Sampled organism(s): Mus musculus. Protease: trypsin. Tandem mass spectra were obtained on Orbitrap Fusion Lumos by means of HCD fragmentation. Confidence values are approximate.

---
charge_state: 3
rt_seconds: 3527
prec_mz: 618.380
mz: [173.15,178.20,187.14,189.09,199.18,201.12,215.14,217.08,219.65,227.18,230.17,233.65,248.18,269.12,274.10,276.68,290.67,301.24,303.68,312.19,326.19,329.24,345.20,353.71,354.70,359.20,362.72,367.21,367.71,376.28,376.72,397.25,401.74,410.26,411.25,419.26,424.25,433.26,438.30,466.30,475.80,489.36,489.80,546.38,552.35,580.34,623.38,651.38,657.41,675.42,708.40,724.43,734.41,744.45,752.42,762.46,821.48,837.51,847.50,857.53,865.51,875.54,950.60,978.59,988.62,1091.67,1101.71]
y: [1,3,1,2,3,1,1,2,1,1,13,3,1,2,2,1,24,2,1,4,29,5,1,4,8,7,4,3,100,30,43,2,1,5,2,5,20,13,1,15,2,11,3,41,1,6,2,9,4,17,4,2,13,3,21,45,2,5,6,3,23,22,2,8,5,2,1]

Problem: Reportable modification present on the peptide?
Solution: Yes, it bears a TMT 6/10/11-plex tag on the N-terminus and a TMT 6/10/11-plex tag on K13.

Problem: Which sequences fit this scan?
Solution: [TMT6plex]-VHNATLILSEGLK[TMT6plex]
P(correct): 0.99

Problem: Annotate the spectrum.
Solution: int(TL-28) at 187.14, int(SE-28) at 189.09, int(LI-28) at 199.18, int(LS) at 201.12, int(TL) at 215.14, int(SE) at 217.08, int(LI) at 227.18, whole tag at 230.17, b2^2+ at 233.65, int(SEG) at 274.10, b3^2+ at 290.67, a1 at 301.24, b4^2+ at 326.19, b1 at 329.24, b5-18^2+ at 367.71, y1 at 376.28, b5^2+ at 376.72, b6-18^2+ at 424.25, b6^2+ at 433.26, a2 at 438.30, b2 at 466.30, y2 at 489.36, b7^2+ at 489.80, y3 at 546.38, a3 at 552.35, b3 at 580.34, a4 at 623.38, b4 at 651.38, y4-18 at 657.41, y4 at 675.42, a5 at 724.43, b5-18 at 734.41, y5-18 at 744.45, b5 at 752.42, y5 at 762.46, a6 at 837.51, b6-18 at 847.50, y6-18 at 857.53, b6 at 865.51, y6 at 875.54, a7 at 950.60, b7 at 978.59, y7 at 988.62, b8 at 1091.67, y8 at 1101.71